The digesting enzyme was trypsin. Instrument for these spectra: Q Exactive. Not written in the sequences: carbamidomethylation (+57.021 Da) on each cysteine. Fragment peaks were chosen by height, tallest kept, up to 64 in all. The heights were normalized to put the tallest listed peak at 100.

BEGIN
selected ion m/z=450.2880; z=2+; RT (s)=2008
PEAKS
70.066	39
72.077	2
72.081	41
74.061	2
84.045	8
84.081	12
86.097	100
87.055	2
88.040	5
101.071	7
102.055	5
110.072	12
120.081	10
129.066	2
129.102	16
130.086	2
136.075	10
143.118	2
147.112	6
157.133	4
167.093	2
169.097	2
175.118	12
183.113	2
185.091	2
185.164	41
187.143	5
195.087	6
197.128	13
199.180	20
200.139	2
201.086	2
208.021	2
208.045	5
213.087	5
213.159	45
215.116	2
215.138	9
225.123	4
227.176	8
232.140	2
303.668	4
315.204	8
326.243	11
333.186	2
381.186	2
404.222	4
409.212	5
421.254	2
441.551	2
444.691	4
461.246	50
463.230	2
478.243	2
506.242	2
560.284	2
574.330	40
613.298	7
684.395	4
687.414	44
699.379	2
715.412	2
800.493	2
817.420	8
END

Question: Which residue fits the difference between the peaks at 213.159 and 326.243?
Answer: The gap amounts to 113.084; the matching residue is leucine or isoleucine (L/I) at residue mass 113.084.

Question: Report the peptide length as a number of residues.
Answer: A total of 9 residues.

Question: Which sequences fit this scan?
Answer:
#1 VLLIGATGR	0.99

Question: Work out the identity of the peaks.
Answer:
m/z 72.081: Imm-V
m/z 74.061: Imm-T
m/z 86.097: Imm-L/I
m/z 101.071: internal-GA-CO
m/z 129.066: internal-GA
m/z 175.118: y1
m/z 185.164: a2
m/z 199.180: internal-LL-CO
m/z 213.159: b2
m/z 215.116: y2-NH3
m/z 227.176: internal-LL
m/z 232.140: y2
m/z 326.243: b3
m/z 333.186: y3
m/z 404.222: y4
m/z 461.246: y5
m/z 574.330: y6
m/z 687.414: y7
m/z 800.493: y8

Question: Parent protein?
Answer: Dihydrodipicolinate reductase, family protein (DM43_3018, A0AA88Z1L6, Burkholderia cepacia), residues 5 to 13; it is shared, with other genes numbering 9.